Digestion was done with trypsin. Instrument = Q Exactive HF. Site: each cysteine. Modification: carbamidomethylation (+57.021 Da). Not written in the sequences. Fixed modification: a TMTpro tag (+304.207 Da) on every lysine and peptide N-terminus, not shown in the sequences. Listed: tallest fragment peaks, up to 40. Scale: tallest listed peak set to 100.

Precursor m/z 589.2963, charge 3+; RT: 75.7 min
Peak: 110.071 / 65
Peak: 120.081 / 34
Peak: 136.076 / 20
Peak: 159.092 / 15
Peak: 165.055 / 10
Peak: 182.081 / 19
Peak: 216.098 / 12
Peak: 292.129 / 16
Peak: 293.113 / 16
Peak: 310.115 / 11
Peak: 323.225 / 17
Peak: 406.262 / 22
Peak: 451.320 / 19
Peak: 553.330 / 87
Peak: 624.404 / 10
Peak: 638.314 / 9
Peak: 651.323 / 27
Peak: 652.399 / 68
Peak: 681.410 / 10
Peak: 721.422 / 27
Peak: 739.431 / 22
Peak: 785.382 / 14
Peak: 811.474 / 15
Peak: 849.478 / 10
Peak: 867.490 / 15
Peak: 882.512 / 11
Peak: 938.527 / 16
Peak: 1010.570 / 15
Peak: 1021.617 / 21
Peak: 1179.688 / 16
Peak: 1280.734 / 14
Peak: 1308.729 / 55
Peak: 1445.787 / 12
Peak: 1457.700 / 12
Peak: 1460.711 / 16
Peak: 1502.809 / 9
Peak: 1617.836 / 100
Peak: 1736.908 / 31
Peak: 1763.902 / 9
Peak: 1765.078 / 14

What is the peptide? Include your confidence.
* TFVSQASATMQQY: 99%

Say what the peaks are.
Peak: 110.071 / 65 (n/a)
Peak: 120.081 / 34 (Imm-F)
Peak: 136.076 / 20 (Imm-Y)
Peak: 159.092 / 15 (n/a)
Peak: 165.055 / 10 (n/a)
Peak: 182.081 / 19 (y1)
Peak: 216.098 / 12 (n/a)
Peak: 292.129 / 16 (y2-H2O)
Peak: 293.113 / 16 (y2-NH3)
Peak: 310.115 / 11 (n/a)
Peak: 323.225 / 17 (n/a)
Peak: 406.262 / 22 (b1)
Peak: 451.320 / 19 (n/a)
Peak: 553.330 / 87 (b2)
Peak: 624.404 / 10 (a3)
Peak: 638.314 / 9 (n/a)
Peak: 651.323 / 27 (n/a)
Peak: 652.399 / 68 (b3)
Peak: 681.410 / 10 (n/a)
Peak: 721.422 / 27 (b4-H2O)
Peak: 739.431 / 22 (b4)
Peak: 785.382 / 14 (n/a)
Peak: 811.474 / 15 (n/a)
Peak: 849.478 / 10 (b5-H2O)
Peak: 867.490 / 15 (b5)
Peak: 882.512 / 11 (n/a)
Peak: 938.527 / 16 (b6)
Peak: 1010.570 / 15 (n/a)
Peak: 1021.617 / 21 (n/a)
Peak: 1179.688 / 16 (n/a)
Peak: 1280.734 / 14 (n/a)
Peak: 1308.729 / 55 (n/a)
Peak: 1445.787 / 12 (n/a)
Peak: 1457.700 / 12 (n/a)
Peak: 1460.711 / 16 (n/a)
Peak: 1502.809 / 9 (n/a)
Peak: 1617.836 / 100 (n/a)
Peak: 1736.908 / 31 (n/a)
Peak: 1763.902 / 9 (n/a)
Peak: 1765.078 / 14 (n/a)

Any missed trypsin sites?
It has none.

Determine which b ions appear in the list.
b1, b2, b3, b4, b5 and b6.

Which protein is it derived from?
Oxidation resistance protein 1 (Oxr1, Q4V8B0), residues 562 to 574.